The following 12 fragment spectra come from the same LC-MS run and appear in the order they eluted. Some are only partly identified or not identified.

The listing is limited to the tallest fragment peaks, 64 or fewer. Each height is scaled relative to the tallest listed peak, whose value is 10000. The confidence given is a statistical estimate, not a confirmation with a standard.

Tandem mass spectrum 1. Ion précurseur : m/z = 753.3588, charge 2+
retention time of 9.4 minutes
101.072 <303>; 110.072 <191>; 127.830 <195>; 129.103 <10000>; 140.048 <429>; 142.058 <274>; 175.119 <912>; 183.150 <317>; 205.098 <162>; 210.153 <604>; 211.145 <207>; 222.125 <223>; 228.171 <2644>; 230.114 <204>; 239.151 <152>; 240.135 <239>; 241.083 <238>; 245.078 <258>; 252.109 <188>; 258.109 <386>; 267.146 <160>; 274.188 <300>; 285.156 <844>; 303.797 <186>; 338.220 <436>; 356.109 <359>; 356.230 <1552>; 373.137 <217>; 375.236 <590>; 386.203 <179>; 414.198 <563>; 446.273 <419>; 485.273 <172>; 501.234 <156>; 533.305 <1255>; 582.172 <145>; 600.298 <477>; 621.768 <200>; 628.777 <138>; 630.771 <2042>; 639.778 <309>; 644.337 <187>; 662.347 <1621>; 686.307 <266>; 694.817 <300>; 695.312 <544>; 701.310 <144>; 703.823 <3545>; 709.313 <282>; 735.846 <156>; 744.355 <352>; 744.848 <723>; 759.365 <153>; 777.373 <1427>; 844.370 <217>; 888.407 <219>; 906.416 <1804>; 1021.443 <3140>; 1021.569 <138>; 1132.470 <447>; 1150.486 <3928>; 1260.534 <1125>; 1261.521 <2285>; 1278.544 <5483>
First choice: unassigned
Neutral mass: 1504.703 Da

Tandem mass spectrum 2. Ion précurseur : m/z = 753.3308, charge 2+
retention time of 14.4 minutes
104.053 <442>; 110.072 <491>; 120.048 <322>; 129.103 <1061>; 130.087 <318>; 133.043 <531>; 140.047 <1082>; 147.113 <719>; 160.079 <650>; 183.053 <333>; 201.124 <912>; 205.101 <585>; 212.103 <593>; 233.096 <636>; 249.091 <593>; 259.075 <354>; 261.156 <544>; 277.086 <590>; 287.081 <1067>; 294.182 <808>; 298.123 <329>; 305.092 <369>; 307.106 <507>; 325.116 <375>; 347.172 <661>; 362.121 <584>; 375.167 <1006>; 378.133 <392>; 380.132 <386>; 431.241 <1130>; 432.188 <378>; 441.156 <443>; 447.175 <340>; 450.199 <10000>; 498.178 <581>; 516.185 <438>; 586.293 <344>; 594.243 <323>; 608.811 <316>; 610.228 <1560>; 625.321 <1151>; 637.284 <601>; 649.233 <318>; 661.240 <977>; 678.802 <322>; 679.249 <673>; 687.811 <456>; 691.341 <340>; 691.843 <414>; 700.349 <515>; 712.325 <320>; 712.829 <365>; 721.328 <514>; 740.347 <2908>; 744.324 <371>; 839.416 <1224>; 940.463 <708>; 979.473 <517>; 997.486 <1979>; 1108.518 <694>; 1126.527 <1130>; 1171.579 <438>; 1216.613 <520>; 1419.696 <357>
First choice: MTM(ox)EGTVN(deam)GHHFK, probability 99%
Precursor mass error: +2.1 ppm | Neutral mass: 1504.647 Da
Marked peaks:
104.05,immonium M
110.07,immonium H
129.10,y1-H2O
130.09,y1-NH3
147.11,y1
205.10,a2
233.10,b2
294.18,y2
362.12,b3-H2O
378.13,internal TM(ox)E
380.13,b3
431.24,y3
447.18,internal N(deam)GHH
625.32,y5
637.28,y11++
649.23,b6-H2O
678.80,y12-H2O++
687.81,y12++
721.33,p-CH4SO++
740.35,y6
744.32,p-H2O++
839.42,y7
940.46,y8
979.47,y9-H2O
997.49,y9
1108.52,y10-H2O
1126.53,y10

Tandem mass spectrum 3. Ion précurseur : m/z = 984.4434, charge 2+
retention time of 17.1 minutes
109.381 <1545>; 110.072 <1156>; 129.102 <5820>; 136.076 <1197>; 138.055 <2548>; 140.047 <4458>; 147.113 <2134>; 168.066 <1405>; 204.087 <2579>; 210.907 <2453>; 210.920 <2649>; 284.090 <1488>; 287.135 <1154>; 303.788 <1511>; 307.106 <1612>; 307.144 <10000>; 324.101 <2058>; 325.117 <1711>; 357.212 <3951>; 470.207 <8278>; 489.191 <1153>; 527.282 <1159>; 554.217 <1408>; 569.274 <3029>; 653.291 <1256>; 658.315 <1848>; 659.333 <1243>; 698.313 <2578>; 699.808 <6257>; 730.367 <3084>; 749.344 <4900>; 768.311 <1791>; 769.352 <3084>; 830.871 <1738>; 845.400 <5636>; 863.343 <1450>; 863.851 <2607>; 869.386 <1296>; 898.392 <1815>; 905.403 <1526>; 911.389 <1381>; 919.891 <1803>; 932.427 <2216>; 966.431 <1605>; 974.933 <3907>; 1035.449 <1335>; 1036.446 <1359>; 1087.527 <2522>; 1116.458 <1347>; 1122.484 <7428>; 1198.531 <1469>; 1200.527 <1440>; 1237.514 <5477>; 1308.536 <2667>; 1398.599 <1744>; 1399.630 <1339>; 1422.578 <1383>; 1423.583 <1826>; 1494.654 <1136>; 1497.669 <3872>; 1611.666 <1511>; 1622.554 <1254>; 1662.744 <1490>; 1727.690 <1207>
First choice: KLDSTNANSH(ox)EGEVYC(cam)K, probability 70%
Neutral mass: 1966.872 Da
Marked peaks:
110.07,immonium H
129.10,y1-H2O
136.08,immonium Y
147.11,y1
287.14,internal TNA
307.14,y2
357.21,b3
470.21,y3
527.28,b5-H2O
554.22,y9-NH3++
569.27,y4
659.33,b6
698.31,y5
730.37,b7
863.85,y15++
911.39,b16++
1423.58,y12
1611.67,y14

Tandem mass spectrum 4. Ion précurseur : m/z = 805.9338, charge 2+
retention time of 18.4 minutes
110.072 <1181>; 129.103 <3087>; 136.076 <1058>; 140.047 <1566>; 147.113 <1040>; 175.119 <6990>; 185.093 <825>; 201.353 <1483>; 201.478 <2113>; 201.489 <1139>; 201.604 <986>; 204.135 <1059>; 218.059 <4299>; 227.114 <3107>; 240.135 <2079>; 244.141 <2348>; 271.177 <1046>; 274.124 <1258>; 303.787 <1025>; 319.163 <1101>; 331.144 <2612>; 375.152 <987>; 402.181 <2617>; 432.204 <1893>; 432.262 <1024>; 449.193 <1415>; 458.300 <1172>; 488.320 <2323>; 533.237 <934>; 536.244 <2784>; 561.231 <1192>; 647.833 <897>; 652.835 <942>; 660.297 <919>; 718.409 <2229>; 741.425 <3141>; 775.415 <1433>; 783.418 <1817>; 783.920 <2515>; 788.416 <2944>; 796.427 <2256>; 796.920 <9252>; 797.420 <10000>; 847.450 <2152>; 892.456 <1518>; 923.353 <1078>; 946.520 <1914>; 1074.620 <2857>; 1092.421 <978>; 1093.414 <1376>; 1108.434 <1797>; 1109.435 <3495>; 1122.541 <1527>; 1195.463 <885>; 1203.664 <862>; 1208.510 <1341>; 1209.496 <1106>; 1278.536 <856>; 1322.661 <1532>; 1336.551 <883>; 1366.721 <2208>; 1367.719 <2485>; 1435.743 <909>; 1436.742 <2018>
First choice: SRYEKVETETVIR via the M+1 peak, probability 99%
Neutral mass: 1609.853 Da (M+1 peak)
Marked peaks:
136.08,immonium Y
175.12,y1
227.11,b2-NH3
244.14,b2
271.18,y2-NH3
488.32,y4
536.24,b4
652.84,b11-H2O++
718.41,y6
796.43,p-H2O++
796.92,p-NH3++
797.42,p-NH3++ isotope
847.45,y7
892.46,b7
946.52,y8
1074.62,y9
1122.54,b9
1203.66,y10
1322.66,b11
1366.72,y11
1367.72,y11 isotope
1435.74,b12
1436.74,b12 isotope

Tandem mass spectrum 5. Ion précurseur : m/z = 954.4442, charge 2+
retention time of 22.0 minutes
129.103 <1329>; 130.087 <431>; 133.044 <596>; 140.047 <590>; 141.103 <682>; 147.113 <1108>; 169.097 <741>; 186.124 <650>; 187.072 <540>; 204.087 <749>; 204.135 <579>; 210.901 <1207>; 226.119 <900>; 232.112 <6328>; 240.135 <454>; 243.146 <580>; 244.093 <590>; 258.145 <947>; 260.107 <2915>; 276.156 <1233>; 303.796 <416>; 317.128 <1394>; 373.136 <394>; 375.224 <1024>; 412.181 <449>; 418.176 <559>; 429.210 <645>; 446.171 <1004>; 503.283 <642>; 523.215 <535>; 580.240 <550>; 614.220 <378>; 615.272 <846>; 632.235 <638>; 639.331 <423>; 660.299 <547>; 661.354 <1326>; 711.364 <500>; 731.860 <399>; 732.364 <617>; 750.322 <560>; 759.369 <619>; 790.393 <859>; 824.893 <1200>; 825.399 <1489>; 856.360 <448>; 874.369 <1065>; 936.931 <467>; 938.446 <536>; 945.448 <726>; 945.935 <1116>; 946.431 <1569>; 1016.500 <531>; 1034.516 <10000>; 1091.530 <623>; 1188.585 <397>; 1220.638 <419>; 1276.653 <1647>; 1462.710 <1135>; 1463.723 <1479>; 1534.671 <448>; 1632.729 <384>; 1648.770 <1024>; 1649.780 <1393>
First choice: C(cam)VGEGEGK(cam)PFEGTQVEK, probability 75%
Neutral mass: 1906.874 Da
Marked peaks:
129.10,y1-H2O
130.09,y1-NH3
133.04,a1
147.11,y1
187.07,internal GE
232.11,a2
243.15,internal GK(cam)
244.09,internal GEG
258.15,y2-H2O
260.11,b2
276.16,y2
317.13,b3
373.14,internal GEGE
375.22,y3
418.18,a4
429.21,internal GEGK(cam)
446.17,b4
503.28,y4
614.22,b6-H2O
615.27,b11-H2O++
632.24,b6
660.30,internal PFEGTQ
661.35,y6
731.86,y13++
732.36,y13++ isotope
790.39,y7
824.89,y15++
825.40,y15++ isotope
856.36,b8-H2O
874.37,b8
945.45,p-H2O++
945.94,p-NH3++
946.43,p-NH3++ isotope
1016.50,y9-H2O
1034.52,y9
1276.65,y11
1462.71,y13
1463.72,y13 isotope
1632.73,b15
1648.77,y15
1649.78,y15 isotope

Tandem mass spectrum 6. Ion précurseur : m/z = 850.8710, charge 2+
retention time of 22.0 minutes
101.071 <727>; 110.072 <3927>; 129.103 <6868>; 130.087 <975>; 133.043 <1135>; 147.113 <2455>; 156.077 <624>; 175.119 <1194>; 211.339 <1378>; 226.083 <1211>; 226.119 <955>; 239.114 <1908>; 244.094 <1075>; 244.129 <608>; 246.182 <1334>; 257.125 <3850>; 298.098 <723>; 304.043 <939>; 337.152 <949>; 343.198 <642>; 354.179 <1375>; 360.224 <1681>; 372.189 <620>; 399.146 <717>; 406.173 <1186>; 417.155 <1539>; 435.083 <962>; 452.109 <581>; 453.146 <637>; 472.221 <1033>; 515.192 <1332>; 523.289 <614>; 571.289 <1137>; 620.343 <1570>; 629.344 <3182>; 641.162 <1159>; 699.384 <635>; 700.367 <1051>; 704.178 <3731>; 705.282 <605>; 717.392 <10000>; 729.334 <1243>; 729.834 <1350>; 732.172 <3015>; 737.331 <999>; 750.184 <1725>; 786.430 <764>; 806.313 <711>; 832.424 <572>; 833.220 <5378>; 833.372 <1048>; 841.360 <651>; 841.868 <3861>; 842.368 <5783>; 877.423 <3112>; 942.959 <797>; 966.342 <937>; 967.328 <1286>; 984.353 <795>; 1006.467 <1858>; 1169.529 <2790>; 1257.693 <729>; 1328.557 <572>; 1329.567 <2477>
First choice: QDKC(cam)YEC(cam)PPYNVK, probability 75%
Neutral mass: 1699.727 Da
Marked peaks:
101.07,a1
129.10,y1-H2O
130.09,y1-NH3
133.04,immonium C(cam)
147.11,y1
226.08,b2-H2O
244.09,b2
244.13,internal DK
246.18,y2
343.20,y3-NH3
354.18,b3-H2O
360.22,y3
372.19,b3
453.15,internal C(cam)YE
472.22,internal PPYN
515.19,b4-NH3
523.29,y4
571.29,internal PPYNV
620.34,y5
700.37,y6-NH3
717.39,y6
729.33,y11++
729.83,y11++ isotope
806.31,b6-H2O
841.87,p-H2O++
842.37,p-NH3++
877.42,y7
966.34,b7-H2O
967.33,b7-NH3
984.35,b7
1006.47,y8
1169.53,y9
1329.57,y10

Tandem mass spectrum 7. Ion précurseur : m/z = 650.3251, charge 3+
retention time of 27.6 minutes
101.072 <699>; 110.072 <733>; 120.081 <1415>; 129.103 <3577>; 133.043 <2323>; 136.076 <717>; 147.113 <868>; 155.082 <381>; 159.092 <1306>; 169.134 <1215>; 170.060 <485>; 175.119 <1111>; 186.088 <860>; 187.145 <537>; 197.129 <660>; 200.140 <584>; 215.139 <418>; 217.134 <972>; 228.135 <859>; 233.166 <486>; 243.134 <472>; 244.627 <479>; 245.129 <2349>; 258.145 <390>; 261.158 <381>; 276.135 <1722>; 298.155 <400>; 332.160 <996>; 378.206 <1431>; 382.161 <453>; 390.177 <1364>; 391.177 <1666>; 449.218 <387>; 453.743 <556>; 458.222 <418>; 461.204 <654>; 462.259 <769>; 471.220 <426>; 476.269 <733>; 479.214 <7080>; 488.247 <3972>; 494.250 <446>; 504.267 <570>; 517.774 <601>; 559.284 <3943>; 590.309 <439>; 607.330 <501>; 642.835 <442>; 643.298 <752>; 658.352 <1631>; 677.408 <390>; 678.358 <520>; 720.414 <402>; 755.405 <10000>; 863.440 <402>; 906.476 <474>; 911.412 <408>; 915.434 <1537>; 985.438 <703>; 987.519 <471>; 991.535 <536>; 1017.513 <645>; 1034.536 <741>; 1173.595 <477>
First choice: (carb)-KGQHLLEGQC(cam)PVAPSER, probability 25%
Neutral mass: 1947.953 Da
Marked peaks:
101.07,immonium Q
110.07,immonium H
133.04,immonium C(cam)
169.13,internal PV-CO
175.12,y1
186.09,internal GQ
197.13,internal PV
215.14,internal LE-CO
243.13,internal LE
244.63,y4++
378.21,y7++
449.22,y8-H2O++
453.74,b8++
458.22,y8++
471.22,y4-NH3
488.25,y4
494.25,b4
517.77,b9++
559.28,y5
590.31,b5-NH3
607.33,b5
658.35,y6
720.41,b6
755.41,y7
906.48,b8
915.43,y8
1017.51,b9-NH3
1034.54,b9

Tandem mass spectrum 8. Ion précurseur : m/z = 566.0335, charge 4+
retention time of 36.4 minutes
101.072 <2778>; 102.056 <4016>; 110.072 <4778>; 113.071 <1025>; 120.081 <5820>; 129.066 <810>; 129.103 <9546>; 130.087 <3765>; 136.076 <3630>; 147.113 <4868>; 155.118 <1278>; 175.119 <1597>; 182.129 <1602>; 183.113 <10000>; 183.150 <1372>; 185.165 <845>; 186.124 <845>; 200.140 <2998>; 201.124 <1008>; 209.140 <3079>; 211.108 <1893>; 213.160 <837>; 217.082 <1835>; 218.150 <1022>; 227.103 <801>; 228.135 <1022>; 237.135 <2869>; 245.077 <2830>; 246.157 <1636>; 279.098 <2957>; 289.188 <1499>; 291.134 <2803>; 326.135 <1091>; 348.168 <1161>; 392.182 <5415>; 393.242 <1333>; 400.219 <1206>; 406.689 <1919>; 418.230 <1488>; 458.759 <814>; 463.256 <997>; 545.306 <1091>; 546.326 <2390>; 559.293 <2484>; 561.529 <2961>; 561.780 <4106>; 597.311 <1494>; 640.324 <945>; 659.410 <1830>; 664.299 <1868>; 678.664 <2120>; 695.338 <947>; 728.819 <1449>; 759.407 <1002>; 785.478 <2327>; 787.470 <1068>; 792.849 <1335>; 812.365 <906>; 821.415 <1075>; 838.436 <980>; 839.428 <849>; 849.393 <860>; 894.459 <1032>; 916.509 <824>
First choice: QVDENPRQ(deam)FTEEQLKEAAK, probability 65%; else QVDEN(deam)PRQFTEEQLKEAAK, probability 20%
The fragments leave the site open.
Neutral mass: 2260.105 Da
Marked peaks, taking the likeliest candidate:
101.07,a1
102.06,immonium E
120.08,immonium F
129.10,y1-H2O
130.09,y1-NH3
147.11,y1
200.14,a2
201.12,y2-NH3
211.11,b2-NH3
217.08,internal DE-CO
218.15,y2
228.14,b2
245.08,internal DE
289.19,y3
326.14,b3-NH3
400.22,y4-H2O
418.23,y4
458.76,y8++
546.33,y5
559.29,y14+++
561.53,p-H2O++++
561.78,p-NH3++++
597.31,y15+++
640.32,y16+++
659.41,y6
664.30,b11-H2O++
678.66,y17+++
728.82,b12-H2O++
787.47,y7
792.85,b13-H2O++
838.44,y14++
849.39,b14-H2O++
916.51,y8

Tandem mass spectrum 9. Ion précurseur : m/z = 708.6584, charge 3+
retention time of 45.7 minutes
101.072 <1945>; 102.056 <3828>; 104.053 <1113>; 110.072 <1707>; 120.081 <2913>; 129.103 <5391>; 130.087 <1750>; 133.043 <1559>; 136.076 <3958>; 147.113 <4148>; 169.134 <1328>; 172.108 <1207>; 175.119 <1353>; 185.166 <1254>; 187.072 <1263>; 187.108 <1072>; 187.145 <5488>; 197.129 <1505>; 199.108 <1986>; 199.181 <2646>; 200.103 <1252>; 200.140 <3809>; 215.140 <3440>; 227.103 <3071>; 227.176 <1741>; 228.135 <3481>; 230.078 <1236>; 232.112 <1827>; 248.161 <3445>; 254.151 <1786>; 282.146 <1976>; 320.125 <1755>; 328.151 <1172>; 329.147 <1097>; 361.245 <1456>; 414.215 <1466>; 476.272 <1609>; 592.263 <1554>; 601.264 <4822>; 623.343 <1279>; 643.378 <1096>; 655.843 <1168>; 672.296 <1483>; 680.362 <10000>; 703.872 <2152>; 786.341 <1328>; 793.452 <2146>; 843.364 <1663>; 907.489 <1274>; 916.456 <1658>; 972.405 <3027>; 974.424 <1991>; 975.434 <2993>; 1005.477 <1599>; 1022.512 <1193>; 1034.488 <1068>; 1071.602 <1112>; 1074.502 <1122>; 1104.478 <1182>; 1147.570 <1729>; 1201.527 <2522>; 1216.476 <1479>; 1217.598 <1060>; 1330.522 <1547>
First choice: LYHEEGGGEEDNLGFDITK via the M+1 peak, probability 99%
Neutral mass: 2122.953 Da (M+1 peak)
Marked peaks:
102.06,immonium E
110.07,immonium H
120.08,immonium F
129.10,y1-H2O
130.09,y1-NH3
136.08,immonium Y
147.11,y1
248.16,y2
320.13,internal GFD
361.25,y3
414.22,b3
476.27,y4
623.34,y5
672.30,b5
680.36,y6
786.34,b7
793.45,y7
843.36,b8
907.49,y8
972.41,b9
1022.51,y9
1216.48,b11
1330.52,b12

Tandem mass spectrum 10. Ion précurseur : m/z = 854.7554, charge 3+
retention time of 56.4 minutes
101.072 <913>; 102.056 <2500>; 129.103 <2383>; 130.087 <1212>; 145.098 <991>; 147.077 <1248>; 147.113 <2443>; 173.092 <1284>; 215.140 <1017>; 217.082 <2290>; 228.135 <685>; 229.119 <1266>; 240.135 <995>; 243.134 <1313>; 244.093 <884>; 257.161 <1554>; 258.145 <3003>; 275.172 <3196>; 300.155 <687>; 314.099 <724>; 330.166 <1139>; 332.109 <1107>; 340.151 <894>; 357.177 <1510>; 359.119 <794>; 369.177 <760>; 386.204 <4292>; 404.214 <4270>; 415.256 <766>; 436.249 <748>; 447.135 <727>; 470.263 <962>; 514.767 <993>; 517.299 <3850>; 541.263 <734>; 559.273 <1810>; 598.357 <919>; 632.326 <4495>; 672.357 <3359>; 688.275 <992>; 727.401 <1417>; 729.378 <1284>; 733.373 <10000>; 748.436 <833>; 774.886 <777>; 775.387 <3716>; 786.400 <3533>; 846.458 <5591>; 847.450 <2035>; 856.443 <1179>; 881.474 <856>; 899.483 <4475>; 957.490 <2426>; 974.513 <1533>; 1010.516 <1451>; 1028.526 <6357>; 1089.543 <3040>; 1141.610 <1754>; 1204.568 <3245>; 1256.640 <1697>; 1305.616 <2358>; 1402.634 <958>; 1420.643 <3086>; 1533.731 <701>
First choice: ATEKELGGLELDTDDQLTN(deam)IEQK via the M+1 peak, probability 90%
Neutral mass: 2561.244 Da (M+1 peak)
Marked peaks:
101.07,immonium Q
102.06,immonium E
129.10,y1-H2O
130.09,y1-NH3
145.10,a2
147.11,y1
173.09,b2
215.14,internal LT
217.08,internal DT
228.14,internal LGG
229.12,internal LD
243.13,internal EL
244.09,internal DQ
257.16,y2-H2O
258.15,y2-NH3
275.17,y2
300.16,internal ELG
314.10,internal DTD-H2O
330.17,internal LDT
332.11,internal DTD
357.18,internal DQL
359.12,internal DDQ
386.20,y3-H2O
404.21,y3
447.14,internal DTDD
514.77,b10++
517.30,y4
541.26,b5-H2O
559.27,b5
632.33,y5
672.36,b6
729.38,b7
733.37,y6
786.40,b8
846.46,y7
881.47,b9-H2O
899.48,b9
957.49,y8-NH3
974.51,y8
1010.52,b10-H2O
1028.53,b10
1089.54,y9
1141.61,b11
1204.57,y10
1256.64,b12
1305.62,y11
1402.63,y12-H2O
1420.64,y12
1533.73,y13

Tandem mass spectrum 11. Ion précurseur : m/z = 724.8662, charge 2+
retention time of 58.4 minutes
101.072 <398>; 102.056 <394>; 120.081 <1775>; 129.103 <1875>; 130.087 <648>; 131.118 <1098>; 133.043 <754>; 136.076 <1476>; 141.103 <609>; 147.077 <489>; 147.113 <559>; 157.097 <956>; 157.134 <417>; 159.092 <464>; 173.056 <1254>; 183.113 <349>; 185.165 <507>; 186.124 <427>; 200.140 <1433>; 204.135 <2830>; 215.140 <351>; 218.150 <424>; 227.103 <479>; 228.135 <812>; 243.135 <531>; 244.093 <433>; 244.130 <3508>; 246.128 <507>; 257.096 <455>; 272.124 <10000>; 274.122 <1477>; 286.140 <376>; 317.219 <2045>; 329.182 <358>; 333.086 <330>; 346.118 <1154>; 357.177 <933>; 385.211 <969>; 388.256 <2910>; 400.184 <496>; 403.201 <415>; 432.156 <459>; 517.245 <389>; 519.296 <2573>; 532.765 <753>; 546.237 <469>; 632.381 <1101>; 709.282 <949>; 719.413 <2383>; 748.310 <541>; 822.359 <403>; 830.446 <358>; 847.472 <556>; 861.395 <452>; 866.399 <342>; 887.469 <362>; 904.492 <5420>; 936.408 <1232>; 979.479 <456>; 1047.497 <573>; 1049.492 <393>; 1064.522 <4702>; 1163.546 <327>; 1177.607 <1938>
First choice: not identified
Neutral mass: 1447.718 Da

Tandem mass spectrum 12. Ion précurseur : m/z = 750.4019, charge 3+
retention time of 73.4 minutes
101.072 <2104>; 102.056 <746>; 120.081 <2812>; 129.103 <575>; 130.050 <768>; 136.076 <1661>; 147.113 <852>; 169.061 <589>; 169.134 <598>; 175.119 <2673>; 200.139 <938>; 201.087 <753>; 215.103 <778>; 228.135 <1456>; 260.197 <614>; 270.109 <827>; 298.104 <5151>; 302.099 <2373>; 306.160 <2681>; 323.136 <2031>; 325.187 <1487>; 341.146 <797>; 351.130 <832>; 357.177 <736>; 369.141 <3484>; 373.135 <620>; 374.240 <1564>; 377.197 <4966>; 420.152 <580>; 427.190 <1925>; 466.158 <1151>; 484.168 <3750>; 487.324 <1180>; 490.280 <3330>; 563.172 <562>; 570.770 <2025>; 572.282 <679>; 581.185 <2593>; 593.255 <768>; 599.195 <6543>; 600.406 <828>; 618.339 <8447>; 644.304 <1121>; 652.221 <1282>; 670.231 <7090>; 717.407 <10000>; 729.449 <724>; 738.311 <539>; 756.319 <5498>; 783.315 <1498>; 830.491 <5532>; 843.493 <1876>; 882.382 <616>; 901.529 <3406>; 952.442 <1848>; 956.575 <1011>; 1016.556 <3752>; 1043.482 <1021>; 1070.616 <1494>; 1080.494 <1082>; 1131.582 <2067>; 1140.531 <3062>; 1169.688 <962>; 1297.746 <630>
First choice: K(cam)YEDYPVQVNLNELLNIK, probability 60%; else KYE(cam)DYPVQVNLNELLNIK, probability 10%
The fragments leave the site open.
Neutral mass: 2248.184 Da
Marked peaks, taking the likeliest candidate:
101.07,immonium Q
102.06,immonium E
129.10,y1-H2O
136.08,immonium Y
147.11,y1
260.20,y2
374.24,y3
427.19,b6++
487.32,y4
593.26,b4
600.41,y5
729.45,y6
738.31,b5-H2O
756.32,b5
843.49,y7
952.44,b7
956.58,y8
1070.62,y9
1080.49,b8
1169.69,y10
1297.75,y11

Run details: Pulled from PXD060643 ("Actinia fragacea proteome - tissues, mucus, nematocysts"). Organism(s): Actinia fragacea. Experimental condition: extract: SDT buffer protein extract, trypsin digest. The proteins were cleaved with trypsin. Which instrument and fragmentation? Q Exactive HF and HCD.